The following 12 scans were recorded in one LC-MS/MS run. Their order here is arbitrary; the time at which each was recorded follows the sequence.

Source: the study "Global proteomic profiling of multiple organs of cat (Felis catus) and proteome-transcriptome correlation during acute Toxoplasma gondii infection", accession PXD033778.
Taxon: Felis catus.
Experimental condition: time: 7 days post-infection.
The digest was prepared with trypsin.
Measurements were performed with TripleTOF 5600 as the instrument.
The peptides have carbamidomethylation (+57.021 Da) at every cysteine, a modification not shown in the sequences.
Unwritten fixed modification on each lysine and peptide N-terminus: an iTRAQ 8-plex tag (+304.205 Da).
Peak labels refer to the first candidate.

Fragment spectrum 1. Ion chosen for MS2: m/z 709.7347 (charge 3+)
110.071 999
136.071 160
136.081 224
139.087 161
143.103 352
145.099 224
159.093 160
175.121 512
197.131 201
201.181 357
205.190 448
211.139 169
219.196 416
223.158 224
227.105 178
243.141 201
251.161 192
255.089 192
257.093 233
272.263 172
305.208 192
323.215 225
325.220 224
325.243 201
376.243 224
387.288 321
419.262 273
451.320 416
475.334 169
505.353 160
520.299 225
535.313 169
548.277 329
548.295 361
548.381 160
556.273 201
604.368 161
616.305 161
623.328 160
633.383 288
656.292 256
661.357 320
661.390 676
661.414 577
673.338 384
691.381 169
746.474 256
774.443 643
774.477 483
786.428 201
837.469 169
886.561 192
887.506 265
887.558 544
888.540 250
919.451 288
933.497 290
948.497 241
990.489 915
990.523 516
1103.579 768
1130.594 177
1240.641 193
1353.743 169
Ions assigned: [(110.071, "H immonium"), (175.121, "y1"), (419.262, "b2"), (520.299, "a3"), (548.295, "b3"), (616.305, "y5"), (656.292, "y6-NH3"), (661.390, "b4"), (673.338, "y6"), (746.474, "a5"), (774.477, "b5"), (786.428, "y7"), (887.558, "b6"), (933.497, "y8"), (990.489, "y9"), (1103.579, "y10"), (1240.641, "y11"), (1353.743, "y12")]
Sequence: GGELLLHIGFLGPSQER [almost certain]
tR = 46.0 min

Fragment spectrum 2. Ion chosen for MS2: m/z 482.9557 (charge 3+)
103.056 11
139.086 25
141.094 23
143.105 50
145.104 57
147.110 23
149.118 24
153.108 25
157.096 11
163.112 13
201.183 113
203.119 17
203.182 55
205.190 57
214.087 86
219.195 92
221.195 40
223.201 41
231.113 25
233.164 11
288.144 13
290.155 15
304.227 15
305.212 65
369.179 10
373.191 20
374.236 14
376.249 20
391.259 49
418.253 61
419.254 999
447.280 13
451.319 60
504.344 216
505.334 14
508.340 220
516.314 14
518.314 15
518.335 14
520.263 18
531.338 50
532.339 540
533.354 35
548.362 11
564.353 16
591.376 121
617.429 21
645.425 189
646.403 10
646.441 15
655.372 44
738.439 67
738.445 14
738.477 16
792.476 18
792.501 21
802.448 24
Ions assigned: [(305.212, "cleaved tag"), (391.259, "a1"), (419.254, "b1"), (451.319, "y1"), (504.344, "a2"), (508.340, "y2"), (532.339, "b2"), (591.376, "y3-CH4SO"), (617.429, "a3"), (645.425, "b3"), (655.372, "y3"), (738.445, "y4-CH4SO"), (792.501, "b4"), (802.448, "y4")]
Sequence: NILFM(ox)GK [almost certain]
tR = 30.8 min

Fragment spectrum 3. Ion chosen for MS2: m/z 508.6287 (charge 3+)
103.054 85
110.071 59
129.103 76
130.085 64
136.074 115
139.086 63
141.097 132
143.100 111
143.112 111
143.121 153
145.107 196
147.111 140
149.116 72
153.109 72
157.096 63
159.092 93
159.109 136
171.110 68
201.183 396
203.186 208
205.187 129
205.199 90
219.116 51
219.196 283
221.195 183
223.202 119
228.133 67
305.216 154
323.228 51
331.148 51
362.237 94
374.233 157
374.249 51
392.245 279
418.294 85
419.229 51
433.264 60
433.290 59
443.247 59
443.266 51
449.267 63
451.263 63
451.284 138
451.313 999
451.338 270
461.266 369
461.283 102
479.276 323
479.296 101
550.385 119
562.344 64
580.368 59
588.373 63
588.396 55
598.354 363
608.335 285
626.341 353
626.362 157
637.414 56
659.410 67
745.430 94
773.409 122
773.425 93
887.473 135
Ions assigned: [(392.245, "b1"), (451.284, "a2"), (451.313, "y1"), (461.266, "b2-H2O"), (479.276, "b2"), (550.385, "y2"), (598.354, "a3"), (608.335, "b3-H2O"), (626.341, "b3"), (637.414, "y3"), (773.409, "b4")]
Sequence: SSFFNSVK [almost certain]
tR = 32.5 min

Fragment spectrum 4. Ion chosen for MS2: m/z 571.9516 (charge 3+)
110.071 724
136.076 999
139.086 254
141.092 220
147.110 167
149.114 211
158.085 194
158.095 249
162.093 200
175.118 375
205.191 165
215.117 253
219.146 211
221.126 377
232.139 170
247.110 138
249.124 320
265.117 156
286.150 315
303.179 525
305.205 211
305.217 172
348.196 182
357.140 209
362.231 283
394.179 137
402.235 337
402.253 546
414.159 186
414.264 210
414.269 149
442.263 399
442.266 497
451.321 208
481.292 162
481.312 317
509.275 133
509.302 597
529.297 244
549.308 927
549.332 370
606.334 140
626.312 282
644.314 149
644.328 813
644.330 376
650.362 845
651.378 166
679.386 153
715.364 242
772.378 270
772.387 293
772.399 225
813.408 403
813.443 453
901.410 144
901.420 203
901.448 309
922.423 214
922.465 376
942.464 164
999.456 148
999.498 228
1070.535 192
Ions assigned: [(110.071, "H immonium"), (136.076, "Y immonium"), (158.095, "y1-NH3"), (175.118, "y1"), (215.117, "y2-NH3"), (221.126, "TF-CO internal"), (232.139, "y2"), (249.124, "TF internal"), (265.117, "YT internal"), (286.150, "y3-NH3"), (303.179, "y3"), (402.253, "y4"), (414.269, "a1"), (442.266, "b1"), (529.297, "b2"), (549.308, "y5"), (626.312, "b3-H2O"), (644.330, "b3"), (650.362, "y6"), (715.364, "b4"), (772.387, "b5"), (901.420, "b6"), (942.464, "y8"), (999.498, "y9"), (1070.535, "y10")]
Sequence: HSDAGEYTFVAGR [almost certain]
tR = 22.5 min

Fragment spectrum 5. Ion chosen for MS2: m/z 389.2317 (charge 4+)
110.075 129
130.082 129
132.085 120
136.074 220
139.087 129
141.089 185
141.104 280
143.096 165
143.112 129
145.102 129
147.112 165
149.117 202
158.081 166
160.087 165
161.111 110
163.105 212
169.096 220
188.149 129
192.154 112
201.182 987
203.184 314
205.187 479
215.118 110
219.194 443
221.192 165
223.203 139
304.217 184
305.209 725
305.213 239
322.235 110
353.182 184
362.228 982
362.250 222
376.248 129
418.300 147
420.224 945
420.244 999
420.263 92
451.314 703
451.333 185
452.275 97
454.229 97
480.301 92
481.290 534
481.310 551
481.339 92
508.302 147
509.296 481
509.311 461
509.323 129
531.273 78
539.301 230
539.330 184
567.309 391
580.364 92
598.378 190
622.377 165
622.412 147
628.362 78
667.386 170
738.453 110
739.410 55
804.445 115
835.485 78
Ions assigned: [(305.209, "cleaved tag"), (362.228, "b1"), (451.314, "y1"), (481.310, "a2"), (509.296, "b2"), (580.364, "y2"), (622.377, "b3"), (667.386, "y3"), (835.485, "y5")]
Sequence: GFLPPASEK [almost certain]
tR = 27.6 min

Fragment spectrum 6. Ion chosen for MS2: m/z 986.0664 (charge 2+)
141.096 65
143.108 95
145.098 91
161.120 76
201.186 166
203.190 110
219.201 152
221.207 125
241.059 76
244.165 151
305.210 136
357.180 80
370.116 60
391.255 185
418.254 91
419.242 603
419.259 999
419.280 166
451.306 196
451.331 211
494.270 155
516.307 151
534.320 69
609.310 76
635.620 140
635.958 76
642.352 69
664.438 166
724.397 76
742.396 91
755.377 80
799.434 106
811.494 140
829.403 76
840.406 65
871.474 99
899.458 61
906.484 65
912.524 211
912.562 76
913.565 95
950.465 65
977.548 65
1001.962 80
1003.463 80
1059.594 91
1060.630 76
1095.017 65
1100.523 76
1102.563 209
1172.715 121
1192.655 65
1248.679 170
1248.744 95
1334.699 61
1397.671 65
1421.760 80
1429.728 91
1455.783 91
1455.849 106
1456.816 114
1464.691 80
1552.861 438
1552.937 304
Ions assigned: [(391.255, "a1"), (419.259, "b1"), (516.307, "b2"), (664.438, "y3"), (742.396, "PPWLFT internal"), (799.434, "b4"), (811.494, "y4"), (912.524, "b5"), (912.562, "y5"), (977.548, "prec-NH3++"), (1059.594, "b6"), (1172.715, "y7"), (1421.760, "b9"), (1455.849, "y9"), (1552.861, "y10")]
Sequence: NPPWLFTFNVK [almost certain]
tR = 49.0 min

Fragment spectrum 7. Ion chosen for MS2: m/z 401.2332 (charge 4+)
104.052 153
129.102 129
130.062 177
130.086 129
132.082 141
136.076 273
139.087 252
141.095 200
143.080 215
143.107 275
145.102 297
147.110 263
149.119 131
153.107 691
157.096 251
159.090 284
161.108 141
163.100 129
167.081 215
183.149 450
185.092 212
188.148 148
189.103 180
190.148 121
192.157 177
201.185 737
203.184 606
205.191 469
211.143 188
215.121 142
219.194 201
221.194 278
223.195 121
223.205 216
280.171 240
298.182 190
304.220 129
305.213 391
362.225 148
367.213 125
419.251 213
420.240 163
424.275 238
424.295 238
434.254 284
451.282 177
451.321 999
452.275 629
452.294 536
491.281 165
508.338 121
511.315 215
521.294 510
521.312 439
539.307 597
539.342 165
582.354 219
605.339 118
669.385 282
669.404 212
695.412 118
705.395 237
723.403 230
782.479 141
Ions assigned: [(104.052, "M immonium"), (424.275, "a1"), (451.321, "y1"), (452.275, "b1"), (511.315, "a2"), (521.294, "b2-H2O"), (539.307, "b2"), (582.354, "y2"), (669.385, "y3"), (705.395, "b4-H2O"), (723.403, "b4"), (782.479, "y4")]
Sequence: FSPSPLSMK [almost certain]
tR = 32.7 min

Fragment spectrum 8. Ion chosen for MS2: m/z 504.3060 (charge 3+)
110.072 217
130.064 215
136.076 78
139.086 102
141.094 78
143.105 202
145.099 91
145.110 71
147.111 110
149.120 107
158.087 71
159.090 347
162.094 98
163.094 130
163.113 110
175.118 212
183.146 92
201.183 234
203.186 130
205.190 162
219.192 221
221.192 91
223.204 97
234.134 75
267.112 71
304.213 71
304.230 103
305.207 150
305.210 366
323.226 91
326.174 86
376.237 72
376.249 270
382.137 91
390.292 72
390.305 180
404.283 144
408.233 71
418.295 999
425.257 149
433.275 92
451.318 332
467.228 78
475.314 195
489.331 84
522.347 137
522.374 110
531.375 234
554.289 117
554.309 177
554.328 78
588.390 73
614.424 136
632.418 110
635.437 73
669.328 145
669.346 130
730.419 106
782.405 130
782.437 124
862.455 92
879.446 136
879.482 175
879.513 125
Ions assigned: [(110.072, "H immonium"), (175.118, "y1"), (305.210, "cleaved tag"), (382.137, "DEH internal"), (390.305, "a1"), (408.233, "y3-NH3"), (418.295, "b1"), (425.257, "y3"), (531.375, "b2"), (554.309, "y4"), (614.424, "b3-H2O"), (632.418, "b3"), (669.328, "y5"), (782.405, "y6"), (862.455, "y7-NH3"), (879.482, "y7")]
Sequence: IITPLDEHLR [highly likely]
tR = 33.2 min

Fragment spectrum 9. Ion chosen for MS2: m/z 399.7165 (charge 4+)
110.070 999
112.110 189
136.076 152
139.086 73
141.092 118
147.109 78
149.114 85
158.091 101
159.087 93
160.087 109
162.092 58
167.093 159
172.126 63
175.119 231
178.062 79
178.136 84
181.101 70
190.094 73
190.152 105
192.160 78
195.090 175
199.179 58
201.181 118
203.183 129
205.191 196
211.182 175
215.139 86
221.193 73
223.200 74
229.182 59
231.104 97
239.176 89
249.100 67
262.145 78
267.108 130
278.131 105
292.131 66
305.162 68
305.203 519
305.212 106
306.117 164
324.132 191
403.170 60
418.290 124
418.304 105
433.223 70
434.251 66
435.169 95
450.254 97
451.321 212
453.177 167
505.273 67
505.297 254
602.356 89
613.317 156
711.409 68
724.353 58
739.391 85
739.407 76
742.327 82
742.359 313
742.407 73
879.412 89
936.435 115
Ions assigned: [(110.070, "H immonium"), (136.076, "Y immonium"), (158.091, "y1-NH3"), (175.119, "y1"), (305.162, "y2-NH3"), (305.212, "cleaved tag"), (324.132, "EGH internal"), (418.290, "b1"), (433.223, "y3-NH3"), (450.254, "y3"), (453.177, "EGHE internal"), (613.317, "y4"), (724.353, "y5-H2O"), (742.359, "y5"), (879.412, "y6"), (936.435, "y7")]
Sequence: LIEGHEYQFR [almost certain]
tR = 29.9 min

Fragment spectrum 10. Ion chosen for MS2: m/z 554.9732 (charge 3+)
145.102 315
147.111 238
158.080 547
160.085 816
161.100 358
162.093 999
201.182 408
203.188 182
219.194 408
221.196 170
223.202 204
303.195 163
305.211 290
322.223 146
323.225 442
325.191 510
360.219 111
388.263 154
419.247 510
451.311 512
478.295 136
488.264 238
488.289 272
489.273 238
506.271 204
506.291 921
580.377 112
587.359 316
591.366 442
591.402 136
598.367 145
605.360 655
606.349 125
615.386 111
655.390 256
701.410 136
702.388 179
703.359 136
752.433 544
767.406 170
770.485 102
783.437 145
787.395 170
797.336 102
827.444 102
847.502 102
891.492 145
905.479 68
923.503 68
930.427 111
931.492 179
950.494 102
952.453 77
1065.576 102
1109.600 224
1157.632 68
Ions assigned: [(419.247, "b1"), (451.311, "y1"), (478.295, "a2"), (488.289, "b2-H2O"), (489.273, "b2-NH3"), (506.291, "b2"), (587.359, "b3-H2O"), (598.367, "y2"), (605.360, "b3"), (655.390, "y3"), (752.433, "b4"), (783.437, "y4"), (847.502, "y5-CH4SO"), (1065.576, "b7"), (1157.632, "y7")]
Sequence: NSVFQQGM(ox)K [almost certain]
tR = 20.0 min

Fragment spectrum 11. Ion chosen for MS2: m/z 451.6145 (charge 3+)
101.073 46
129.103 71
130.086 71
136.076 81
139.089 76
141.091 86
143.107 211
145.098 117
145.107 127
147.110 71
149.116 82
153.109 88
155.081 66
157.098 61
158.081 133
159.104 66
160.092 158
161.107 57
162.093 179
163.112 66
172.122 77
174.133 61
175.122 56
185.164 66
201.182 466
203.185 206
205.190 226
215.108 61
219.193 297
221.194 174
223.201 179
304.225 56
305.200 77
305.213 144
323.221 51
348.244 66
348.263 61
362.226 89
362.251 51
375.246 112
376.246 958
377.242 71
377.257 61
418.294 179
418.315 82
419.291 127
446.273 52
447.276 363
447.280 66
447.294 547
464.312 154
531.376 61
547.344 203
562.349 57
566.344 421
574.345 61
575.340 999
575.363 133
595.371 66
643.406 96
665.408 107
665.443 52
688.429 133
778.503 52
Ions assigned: [(305.213, "cleaved tag"), (376.246, "b1"), (419.291, "a2"), (447.294, "b2"), (547.344, "a3"), (566.344, "y2"), (575.340, "b3"), (665.408, "y3"), (688.429, "b4"), (778.503, "y4")]
Sequence: AAQLVDK [highly likely]
tR = 23.4 min

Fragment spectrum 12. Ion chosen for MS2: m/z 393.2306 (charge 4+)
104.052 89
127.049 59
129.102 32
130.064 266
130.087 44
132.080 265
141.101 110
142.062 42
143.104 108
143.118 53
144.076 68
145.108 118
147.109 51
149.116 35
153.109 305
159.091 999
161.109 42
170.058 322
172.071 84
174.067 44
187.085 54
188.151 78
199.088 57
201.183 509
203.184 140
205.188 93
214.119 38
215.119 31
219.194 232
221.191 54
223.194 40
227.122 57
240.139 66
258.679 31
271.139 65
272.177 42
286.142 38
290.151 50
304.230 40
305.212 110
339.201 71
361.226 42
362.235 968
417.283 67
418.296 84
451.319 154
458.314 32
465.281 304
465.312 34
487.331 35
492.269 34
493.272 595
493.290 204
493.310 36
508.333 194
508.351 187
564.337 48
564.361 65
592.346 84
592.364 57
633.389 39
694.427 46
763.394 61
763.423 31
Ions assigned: [(104.052, "M immonium"), (144.076, "NG-CO internal"), (159.091, "W immonium"), (172.071, "NG internal"), (214.119, "VN internal"), (271.139, "VNG internal"), (305.212, "cleaved tag"), (339.201, "y3-NH3++"), (362.235, "b1"), (451.319, "y1"), (465.281, "a2"), (493.272, "b2"), (508.333, "y2"), (592.346, "b3"), (694.427, "y3"), (763.394, "b5")]
Sequence: GMVNGLWGK [almost certain]
tR = 33.9 min